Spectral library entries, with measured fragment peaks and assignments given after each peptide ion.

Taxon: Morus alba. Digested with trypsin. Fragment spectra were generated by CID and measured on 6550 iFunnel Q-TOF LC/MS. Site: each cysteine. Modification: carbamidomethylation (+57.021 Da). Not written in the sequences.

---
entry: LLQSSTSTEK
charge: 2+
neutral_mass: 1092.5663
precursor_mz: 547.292
x: [74.060, 84.042, 86.095, 101.068, 112.012, 159.573, 171.075, 199.183, 217.107, 227.175, 241.214, 242.149, 251.191, 284.158, 289.001, 312.073, 323.134, 333.175, 341.922, 355.235, 356.233, 399.994, 416.691, 425.199, 425.706, 428.176, 434.216, 434.714, 434.977, 436.278, 438.173, 442.274, 448.059, 450.141, 461.978, 464.233, 479.009, 479.240, 483.416, 488.639, 490.741, 491.255, 497.666, 501.203, 516.891, 537.676, 538.780, 565.285, 575.216, 583.739, 593.230, 609.308, 652.309, 704.319, 739.343, 824.716, 832.383, 849.407, 850.381, 864.252, 867.401, 869.438, 980.481, 1616.541]
int: [154, 141, 935, 119, 138, 85, 54, 621, 349, 586, 171, 201, 145, 56, 146, 91, 71, 90, 49, 178, 108, 47, 153, 547, 560, 89, 177, 257, 63, 135, 160, 86, 81, 129, 99, 148, 149, 195, 280, 119, 106, 184, 56, 156, 300, 195, 225, 56, 69, 110, 178, 62, 304, 49, 999, 155, 185, 87, 126, 45, 981, 49, 354, 82]
annotation: ["Imm-T", null, "Imm-L/I", null, null, null, null, "a2", null, "b2", null, "int LQ", null, null, null, null, null, null, null, "b3", null, null, null, "y8-18^2+", null, null, null, null, null, null, null, "b4", null, null, null, "y4", null, null, null, null, "y9^2+", null, null, null, null, null, "prec-17^2+", "y5", null, null, null, null, "y6", null, "y7", null, null, "y8-18", "y8-17", null, "y8", null, "y9", null]
Assignment confidence: 0.99

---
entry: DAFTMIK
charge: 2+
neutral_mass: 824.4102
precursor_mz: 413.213
x: [70.065, 86.095, 87.052, 88.037, 104.050, 113.074, 114.071, 117.067, 120.079, 129.099, 130.083, 132.101, 134.991, 141.064, 147.111, 149.117, 159.075, 171.059, 187.068, 192.119, 196.096, 219.000, 249.126, 260.197, 262.978, 283.144, 290.115, 291.133, 311.671, 320.180, 320.677, 330.151, 334.141, 346.685, 347.432, 361.722, 362.150, 363.144, 367.005, 369.911, 373.216, 380.163, 381.662, 391.232, 395.704, 396.657, 404.202, 408.165, 435.192, 466.181, 472.213, 472.292, 473.160, 476.689, 492.285, 496.268, 548.290, 561.824, 621.351, 639.355, 685.391, 710.397, 711.382, 712.399]
int: [113, 238, 61, 102, 41, 103, 40, 135, 513, 81, 55, 58, 133, 72, 335, 43, 968, 57, 591, 45, 42, 69, 127, 82, 42, 46, 50, 76, 42, 129, 47, 57, 86, 67, 40, 39, 45, 41, 54, 47, 44, 77, 149, 99, 87, 40, 73, 105, 90, 50, 40, 66, 43, 43, 376, 53, 89, 86, 74, 999, 73, 41, 60, 104]
annotation: [null, "Imm-L/I", null, null, "Imm-M", null, null, null, "Imm-F", null, null, null, null, null, "y1", null, "a2", null, "b2", null, null, null, null, "y2", null, null, null, null, "y5-17^2+", "y5^2+", null, null, "b3", null, null, null, null, null, null, null, null, "int FTM", null, "y3", null, null, "prec-18^2+", null, "b4", null, null, null, null, null, "y4", null, null, null, "y5-18", "y5", null, "y6", null, null]
Assignment confidence: 0.99

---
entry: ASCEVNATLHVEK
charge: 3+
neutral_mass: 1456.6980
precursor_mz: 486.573
x: [70.027, 72.080, 74.060, 86.095, 88.038, 110.069, 113.072, 129.102, 131.080, 133.040, 136.070, 140.068, 141.067, 144.008, 147.111, 159.076, 175.119, 201.126, 213.158, 214.030, 219.034, 229.106, 234.022, 260.116, 262.086, 285.168, 288.197, 290.074, 301.093, 327.382, 366.181, 383.221, 387.272, 420.160, 420.537, 433.878, 434.219, 434.548, 438.431, 446.744, 447.741, 453.649, 456.758, 462.895, 463.218, 464.699, 477.750, 479.258, 480.901, 505.790, 561.305, 561.794, 570.311, 570.805, 626.367, 650.328, 650.824, 660.367, 685.337, 693.841, 726.419, 743.434, 760.413, 1010.550]
int: [176, 375, 188, 376, 201, 192, 171, 174, 999, 162, 162, 489, 277, 158, 242, 601, 184, 160, 194, 139, 121, 122, 144, 146, 158, 129, 158, 303, 224, 185, 134, 182, 292, 164, 138, 129, 198, 280, 194, 147, 156, 183, 178, 380, 338, 180, 399, 130, 186, 154, 162, 320, 158, 295, 194, 355, 363, 133, 223, 216, 126, 262, 140, 127]
annotation: [null, "Imm-V", "y1^2+", "Imm-L/I", null, "Imm-H", null, "y1-18", "a2", null, null, null, "b2-18", null, "y1", "b2", null, null, null, null, null, null, null, null, null, null, null, null, "b3-18", null, "int HVE", null, null, null, null, null, null, null, null, null, "y8-17^2+", null, null, "y12^3+", null, null, null, null, "prec-17^3+", "y9^2+", "y10-18^2+", "y10-17^2+", "y10^2+", null, null, "y11^2+", "y11^2+ 13C", null, "y12-17^2+", "y12^2+", "y6", null, null, "y9"]
Assignment confidence: 0.98